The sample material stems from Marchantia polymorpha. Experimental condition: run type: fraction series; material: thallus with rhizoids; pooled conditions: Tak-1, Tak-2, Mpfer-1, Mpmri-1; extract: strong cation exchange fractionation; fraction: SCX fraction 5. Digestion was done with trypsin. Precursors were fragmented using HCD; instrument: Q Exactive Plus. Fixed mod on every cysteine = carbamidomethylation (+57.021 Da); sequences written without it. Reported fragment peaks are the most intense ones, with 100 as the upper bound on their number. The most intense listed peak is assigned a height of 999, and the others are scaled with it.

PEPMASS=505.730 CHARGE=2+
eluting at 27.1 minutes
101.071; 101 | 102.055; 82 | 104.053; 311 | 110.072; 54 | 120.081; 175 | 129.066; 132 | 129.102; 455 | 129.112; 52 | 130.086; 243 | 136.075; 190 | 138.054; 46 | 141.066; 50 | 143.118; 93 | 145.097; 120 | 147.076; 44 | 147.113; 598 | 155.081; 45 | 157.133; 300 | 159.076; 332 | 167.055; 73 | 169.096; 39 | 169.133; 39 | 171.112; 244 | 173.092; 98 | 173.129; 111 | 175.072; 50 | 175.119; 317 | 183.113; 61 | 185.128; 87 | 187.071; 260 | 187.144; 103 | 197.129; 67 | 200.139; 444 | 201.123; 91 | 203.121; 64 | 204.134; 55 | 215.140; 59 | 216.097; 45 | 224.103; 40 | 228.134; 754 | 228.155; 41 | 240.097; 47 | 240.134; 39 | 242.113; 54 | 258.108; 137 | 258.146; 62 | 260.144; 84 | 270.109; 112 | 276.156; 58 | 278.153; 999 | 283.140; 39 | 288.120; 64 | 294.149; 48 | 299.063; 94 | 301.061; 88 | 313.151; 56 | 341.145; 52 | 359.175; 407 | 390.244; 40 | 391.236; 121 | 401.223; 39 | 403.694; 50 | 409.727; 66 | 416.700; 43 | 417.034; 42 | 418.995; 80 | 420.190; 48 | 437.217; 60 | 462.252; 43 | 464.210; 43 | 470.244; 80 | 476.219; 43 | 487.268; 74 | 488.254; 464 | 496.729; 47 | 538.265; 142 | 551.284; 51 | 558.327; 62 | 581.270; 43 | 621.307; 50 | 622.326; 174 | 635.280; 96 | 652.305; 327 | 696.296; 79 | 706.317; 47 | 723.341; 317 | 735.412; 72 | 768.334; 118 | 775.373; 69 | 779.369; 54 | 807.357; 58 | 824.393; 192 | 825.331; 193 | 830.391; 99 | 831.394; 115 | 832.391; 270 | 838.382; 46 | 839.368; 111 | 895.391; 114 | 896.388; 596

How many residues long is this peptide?
Residue count: 9.

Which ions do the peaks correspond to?
120.081 F immonium, 159.076 a2+, 175.119 y1+, 187.071 b2+, 270.109 b3-H2O+, 288.120 b3+, 341.145 b4-H2O+, 403.694 y7-H2O++, 420.190 y3-NH3+, 437.217 y3+, 496.729 precursor-H2O++, 538.265 y4+, 635.280 y5-NH3+, 652.305 y5+, 706.317 y6-NH3+, 723.341 y6+, 807.357 y7-NH3+, 824.393 y7+

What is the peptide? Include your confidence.
- DATANTFDR (confidence 99%)

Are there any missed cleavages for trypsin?
No missed cleavages.

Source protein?
Uncharacterized protein (AXG93_4698s1090, A0A176VHP3), residues 137 to 145; number of other genes with the same peptide: 1.

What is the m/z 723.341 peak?
m/z 723.341 is y6+: the last 6 residues (ANTFDR), charge 1+.

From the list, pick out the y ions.
y1, y3, y4, y5, y6 and y7.